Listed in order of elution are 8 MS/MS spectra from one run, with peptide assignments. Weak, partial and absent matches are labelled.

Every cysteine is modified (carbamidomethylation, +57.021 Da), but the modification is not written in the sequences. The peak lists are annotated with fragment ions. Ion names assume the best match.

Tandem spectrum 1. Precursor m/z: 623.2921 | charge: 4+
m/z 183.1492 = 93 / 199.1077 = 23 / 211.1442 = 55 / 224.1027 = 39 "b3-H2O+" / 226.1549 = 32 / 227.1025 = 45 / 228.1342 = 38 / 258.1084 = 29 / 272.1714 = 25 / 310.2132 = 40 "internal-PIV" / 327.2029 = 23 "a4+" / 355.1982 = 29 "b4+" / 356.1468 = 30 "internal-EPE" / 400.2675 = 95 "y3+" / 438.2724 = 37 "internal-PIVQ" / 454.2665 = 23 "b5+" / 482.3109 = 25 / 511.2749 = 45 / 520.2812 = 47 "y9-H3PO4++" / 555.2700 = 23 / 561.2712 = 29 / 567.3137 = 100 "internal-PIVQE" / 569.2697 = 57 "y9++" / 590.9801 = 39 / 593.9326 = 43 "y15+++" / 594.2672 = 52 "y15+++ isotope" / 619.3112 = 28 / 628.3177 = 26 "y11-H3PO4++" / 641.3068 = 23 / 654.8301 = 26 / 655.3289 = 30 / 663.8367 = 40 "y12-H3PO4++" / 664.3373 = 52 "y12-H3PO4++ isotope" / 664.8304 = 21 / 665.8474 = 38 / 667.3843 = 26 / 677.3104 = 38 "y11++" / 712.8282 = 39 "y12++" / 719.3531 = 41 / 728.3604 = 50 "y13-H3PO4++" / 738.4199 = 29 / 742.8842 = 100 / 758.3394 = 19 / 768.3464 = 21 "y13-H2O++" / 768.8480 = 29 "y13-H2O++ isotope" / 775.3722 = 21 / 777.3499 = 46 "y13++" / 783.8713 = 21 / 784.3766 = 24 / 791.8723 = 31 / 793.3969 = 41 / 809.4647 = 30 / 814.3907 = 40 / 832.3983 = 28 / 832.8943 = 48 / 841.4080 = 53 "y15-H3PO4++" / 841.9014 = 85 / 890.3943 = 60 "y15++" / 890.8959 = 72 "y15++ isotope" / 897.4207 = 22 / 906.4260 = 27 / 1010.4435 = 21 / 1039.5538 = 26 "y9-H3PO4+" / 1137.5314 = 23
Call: GSPIVQEPEEASEPKEESS[+79.9663]PRK
How sure: 75%
Competing matches: GSPIVQEPEEASEPKEES[+79.9663]SPRK - 15%
Positional isomers that this scan does not fully resolve.
Precursor neutral mass: 2489.139 Da

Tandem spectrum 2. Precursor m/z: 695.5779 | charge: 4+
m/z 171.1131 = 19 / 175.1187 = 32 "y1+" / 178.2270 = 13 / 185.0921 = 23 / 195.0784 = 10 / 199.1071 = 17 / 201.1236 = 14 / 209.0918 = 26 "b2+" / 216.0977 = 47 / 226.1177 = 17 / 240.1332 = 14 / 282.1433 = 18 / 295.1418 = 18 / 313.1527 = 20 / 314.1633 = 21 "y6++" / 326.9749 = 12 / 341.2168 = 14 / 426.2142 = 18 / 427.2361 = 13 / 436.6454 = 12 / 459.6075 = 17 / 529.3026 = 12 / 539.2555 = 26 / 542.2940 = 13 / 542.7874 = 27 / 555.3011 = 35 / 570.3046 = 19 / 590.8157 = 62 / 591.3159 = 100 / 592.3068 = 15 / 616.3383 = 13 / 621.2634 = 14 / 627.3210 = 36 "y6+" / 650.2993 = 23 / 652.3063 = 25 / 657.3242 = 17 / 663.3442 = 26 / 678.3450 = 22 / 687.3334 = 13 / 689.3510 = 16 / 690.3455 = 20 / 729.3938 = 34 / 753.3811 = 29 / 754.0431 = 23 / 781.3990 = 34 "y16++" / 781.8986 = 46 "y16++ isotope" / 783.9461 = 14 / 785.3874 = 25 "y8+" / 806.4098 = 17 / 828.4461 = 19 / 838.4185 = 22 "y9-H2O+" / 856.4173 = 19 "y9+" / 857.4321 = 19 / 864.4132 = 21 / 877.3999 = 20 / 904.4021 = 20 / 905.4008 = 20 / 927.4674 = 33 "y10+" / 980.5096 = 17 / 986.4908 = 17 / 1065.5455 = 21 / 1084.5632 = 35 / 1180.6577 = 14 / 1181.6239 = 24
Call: [-17.0265]-QPS[+79.9663]QPTTSQSLGQLQAHAASAPGSNPR
How sure: 20%
Competing matches: [-17.0265]-QPSQPTTS[+79.9663]QSLGQLQAHAASAPGSNPR - 20%; [-17.0265]-QPSQPTTSQS[+79.9663]LGQLQAHAASAPGSNPR - 20%; [-17.0265]-QPSQPT[+79.9663]TSQSLGQLQAHAASAPGSNPR - 15%
Positional isomers that this scan does not fully resolve.
Precursor neutral mass: 2778.282 Da

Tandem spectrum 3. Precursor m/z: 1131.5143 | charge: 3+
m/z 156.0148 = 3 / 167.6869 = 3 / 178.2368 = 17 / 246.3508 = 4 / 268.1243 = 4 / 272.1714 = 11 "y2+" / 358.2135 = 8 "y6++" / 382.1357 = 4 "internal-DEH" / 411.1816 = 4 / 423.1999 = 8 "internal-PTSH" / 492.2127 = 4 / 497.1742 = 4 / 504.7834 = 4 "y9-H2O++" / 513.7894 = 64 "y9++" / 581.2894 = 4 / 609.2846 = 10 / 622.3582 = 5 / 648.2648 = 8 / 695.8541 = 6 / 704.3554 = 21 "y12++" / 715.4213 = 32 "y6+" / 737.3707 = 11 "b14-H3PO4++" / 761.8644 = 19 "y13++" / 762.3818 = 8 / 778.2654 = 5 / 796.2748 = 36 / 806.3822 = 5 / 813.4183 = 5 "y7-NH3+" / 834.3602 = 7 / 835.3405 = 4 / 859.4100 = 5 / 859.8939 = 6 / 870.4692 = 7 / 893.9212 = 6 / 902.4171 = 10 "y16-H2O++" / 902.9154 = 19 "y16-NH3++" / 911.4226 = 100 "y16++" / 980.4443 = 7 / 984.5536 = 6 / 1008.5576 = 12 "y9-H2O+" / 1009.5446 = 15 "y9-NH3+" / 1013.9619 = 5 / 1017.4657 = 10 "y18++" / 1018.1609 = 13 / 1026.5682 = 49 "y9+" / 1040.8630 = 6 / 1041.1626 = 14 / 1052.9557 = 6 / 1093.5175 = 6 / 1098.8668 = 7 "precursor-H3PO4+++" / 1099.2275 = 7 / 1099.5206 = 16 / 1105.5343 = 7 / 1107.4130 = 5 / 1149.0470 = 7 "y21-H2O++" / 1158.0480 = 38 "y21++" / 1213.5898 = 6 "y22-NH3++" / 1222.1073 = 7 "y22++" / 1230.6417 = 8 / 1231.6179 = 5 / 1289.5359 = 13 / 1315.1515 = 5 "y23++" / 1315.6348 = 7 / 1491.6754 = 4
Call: SSS[+79.9663]PTSHWKPLAPDPSDDEHDPVDSISRPR
How sure: 45%
Competing matches: SS[+79.9663]SPTSHWKPLAPDPSDDEHDPVDSISRPR - 15%; S[+79.9663]SSPTSHWKPLAPDPSDDEHDPVDSISRPR - 10%; SSSPTS[+79.9663]HWKPLAPDPSDDEHDPVDSISRPR - 10%
Positional isomers that this scan does not fully resolve.
Precursor neutral mass: 3391.521 Da

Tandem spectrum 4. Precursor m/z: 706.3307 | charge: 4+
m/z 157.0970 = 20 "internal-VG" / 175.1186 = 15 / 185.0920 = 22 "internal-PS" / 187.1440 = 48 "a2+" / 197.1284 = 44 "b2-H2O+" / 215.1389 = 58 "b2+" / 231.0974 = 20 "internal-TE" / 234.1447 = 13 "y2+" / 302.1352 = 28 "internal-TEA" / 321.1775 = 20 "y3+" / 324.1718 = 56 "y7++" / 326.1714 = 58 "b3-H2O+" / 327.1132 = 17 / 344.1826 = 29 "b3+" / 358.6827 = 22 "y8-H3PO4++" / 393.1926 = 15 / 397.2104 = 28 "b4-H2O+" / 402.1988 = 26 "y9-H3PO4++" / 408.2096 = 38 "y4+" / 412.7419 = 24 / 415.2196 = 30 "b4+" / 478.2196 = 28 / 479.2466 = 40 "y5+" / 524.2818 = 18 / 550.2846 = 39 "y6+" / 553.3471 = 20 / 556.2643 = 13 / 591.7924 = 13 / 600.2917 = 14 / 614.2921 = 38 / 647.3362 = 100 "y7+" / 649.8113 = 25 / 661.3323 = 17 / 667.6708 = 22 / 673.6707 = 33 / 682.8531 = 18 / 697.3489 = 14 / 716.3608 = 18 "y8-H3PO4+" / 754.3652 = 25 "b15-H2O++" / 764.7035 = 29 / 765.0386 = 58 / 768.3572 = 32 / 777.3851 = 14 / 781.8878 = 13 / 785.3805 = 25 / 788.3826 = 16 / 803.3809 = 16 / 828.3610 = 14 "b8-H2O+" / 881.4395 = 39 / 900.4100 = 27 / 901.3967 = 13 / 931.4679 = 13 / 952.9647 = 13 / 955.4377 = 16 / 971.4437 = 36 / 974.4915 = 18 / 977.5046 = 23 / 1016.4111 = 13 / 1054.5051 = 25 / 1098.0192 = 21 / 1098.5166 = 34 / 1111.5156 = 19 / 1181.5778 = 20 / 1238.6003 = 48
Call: LTEAPSCSVSISHVGPIADSS[+79.9663]PAASSSK
How sure: 90%
Mods: phosphorylation on S21; Calculated mass: 2821.2841 Da; Cleavages seen: 9 of 27; Precursor neutral mass: 2821.294 Da

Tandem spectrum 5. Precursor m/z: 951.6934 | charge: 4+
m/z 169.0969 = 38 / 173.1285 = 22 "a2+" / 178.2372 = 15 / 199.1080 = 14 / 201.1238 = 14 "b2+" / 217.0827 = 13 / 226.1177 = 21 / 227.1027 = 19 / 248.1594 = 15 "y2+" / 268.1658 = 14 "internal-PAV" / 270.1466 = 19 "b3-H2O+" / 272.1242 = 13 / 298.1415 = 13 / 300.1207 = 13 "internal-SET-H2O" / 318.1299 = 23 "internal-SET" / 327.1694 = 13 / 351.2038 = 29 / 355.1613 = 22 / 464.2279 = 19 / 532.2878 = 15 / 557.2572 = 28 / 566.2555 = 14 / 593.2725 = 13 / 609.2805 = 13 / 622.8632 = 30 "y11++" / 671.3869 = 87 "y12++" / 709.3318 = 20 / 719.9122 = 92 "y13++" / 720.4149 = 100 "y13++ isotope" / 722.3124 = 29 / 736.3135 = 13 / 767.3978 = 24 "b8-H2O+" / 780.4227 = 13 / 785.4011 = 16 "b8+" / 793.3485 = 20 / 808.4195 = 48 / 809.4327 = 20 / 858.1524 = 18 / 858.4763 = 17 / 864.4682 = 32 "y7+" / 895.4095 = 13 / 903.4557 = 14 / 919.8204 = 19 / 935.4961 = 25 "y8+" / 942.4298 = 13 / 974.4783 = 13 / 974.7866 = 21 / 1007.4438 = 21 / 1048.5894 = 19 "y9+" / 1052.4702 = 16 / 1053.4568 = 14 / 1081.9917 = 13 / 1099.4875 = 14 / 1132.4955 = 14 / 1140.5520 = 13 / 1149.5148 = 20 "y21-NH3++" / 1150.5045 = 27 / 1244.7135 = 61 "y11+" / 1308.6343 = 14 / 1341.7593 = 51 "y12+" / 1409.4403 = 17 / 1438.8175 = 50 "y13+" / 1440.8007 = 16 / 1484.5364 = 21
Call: TVSETPAVPPVS[+79.9663]EDEDDDDDATPPPVIAPRPEHTK
How sure: 35%
Competing matches: TVSETPAVPPVSEDEDDDDDAT[+79.9663]PPPVIAPRPEHTK - 20%; TVSET[+79.9663]PAVPPVSEDEDDDDDATPPPVIAPRPEHTK - 20%; TVS[+79.9663]ETPAVPPVSEDEDDDDDATPPPVIAPRPEHTK - 15%
Positional isomers that this scan does not fully resolve.
Precursor neutral mass: 3802.744 Da

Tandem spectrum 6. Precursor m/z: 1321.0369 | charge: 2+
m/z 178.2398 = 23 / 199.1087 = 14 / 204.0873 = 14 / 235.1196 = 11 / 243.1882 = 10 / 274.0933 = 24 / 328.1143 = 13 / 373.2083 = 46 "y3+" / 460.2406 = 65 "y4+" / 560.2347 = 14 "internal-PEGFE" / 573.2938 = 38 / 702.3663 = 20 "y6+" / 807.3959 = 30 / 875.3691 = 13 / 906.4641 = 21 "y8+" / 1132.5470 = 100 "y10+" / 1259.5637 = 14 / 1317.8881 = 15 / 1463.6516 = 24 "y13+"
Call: SSCSEYS[+79.9663]PSIESDPEGFEISPEK
How sure: 55%
Competing matches: SSCSEYSPS[+79.9663]IESDPEGFEISPEK - 5%; SSCSEY[+79.9663]SPSIESDPEGFEISPEK - 5%; S[+79.9663]SCSEYSPSIESDPEGFEISPEK - 5%
Positional isomers that this scan does not fully resolve.
Precursor neutral mass: 2640.059 Da

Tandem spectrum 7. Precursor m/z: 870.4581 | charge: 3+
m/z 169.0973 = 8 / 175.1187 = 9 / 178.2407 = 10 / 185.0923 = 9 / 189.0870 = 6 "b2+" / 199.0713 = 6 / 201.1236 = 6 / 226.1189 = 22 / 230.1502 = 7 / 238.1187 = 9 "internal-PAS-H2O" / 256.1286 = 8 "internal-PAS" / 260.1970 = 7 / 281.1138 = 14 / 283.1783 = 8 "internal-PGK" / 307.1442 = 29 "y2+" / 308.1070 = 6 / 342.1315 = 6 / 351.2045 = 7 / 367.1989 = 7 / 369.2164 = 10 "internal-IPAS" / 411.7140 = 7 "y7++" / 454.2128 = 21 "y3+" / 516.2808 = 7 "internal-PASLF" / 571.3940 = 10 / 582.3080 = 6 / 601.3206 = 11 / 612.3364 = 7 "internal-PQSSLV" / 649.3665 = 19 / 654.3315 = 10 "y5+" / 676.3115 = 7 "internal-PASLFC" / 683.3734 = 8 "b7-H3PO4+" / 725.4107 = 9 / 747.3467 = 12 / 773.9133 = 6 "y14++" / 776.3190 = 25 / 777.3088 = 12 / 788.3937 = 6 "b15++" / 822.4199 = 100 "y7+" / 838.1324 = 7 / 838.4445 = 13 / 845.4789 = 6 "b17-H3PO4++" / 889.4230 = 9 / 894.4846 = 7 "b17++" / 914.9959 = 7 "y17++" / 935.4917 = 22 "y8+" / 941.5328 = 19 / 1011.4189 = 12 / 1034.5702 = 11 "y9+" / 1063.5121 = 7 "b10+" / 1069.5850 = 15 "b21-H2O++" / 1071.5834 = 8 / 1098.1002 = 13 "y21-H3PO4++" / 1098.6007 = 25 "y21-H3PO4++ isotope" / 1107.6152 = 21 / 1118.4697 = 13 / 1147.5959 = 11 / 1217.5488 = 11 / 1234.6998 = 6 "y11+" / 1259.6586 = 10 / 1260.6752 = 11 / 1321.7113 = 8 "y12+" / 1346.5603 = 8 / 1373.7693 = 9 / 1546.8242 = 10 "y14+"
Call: STKPSLS[+79.9663]PGKPQSSLVIPASLFCK
How sure: 55%
Competing matches: STKPS[+79.9663]LSPGKPQSSLVIPASLFCK - 40%
Positional isomers that this scan does not fully resolve.
Precursor neutral mass: 2608.352 Da

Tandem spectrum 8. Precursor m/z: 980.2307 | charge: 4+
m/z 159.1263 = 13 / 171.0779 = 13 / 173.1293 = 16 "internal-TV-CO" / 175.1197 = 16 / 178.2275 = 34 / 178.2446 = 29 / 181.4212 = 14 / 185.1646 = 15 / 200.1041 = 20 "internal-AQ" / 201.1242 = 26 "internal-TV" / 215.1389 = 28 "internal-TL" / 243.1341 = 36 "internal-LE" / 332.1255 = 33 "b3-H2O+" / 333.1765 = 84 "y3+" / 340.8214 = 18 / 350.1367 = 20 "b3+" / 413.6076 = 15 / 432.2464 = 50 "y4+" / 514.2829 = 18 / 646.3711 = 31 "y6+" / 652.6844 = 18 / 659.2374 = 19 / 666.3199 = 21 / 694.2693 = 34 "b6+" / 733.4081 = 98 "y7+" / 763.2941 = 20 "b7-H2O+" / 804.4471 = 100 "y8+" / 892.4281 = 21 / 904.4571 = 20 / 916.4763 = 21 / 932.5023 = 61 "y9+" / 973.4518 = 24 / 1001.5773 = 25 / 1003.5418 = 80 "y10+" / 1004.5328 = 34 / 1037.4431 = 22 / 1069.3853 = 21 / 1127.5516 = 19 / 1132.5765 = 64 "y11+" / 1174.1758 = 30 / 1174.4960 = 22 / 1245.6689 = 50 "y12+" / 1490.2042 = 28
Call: DSFSQESSPSS[+79.9663]PSDLAKLESTVLSILEAQASTLVGEK
How sure: 35%
Competing matches: DSFSQESS[+79.9663]PSSPSDLAKLESTVLSILEAQASTLVGEK - 20%; DSFSQESSPS[+79.9663]SPSDLAKLESTVLSILEAQASTLVGEK - 10%; DSFSQESSPSSPS[+79.9663]DLAKLESTVLSILEAQASTLVGEK - 5%
Positional isomers that this scan does not fully resolve.
Precursor neutral mass: 3916.894 Da

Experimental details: Source organism: Mus musculus. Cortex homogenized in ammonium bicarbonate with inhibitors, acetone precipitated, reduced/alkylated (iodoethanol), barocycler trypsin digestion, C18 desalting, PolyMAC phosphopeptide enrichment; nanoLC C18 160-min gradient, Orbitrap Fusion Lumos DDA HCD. The sample: strain: C57; material: sensorimotor cortex homogenate; treatment: monomeric alpha-synuclein (control); time: 3 months post-injection; extract: phosphopeptide enrichment (PolyMAC). Proteolysis: trypsin. Fragment spectra were generated by HCD and measured on Orbitrap Fusion Lumos.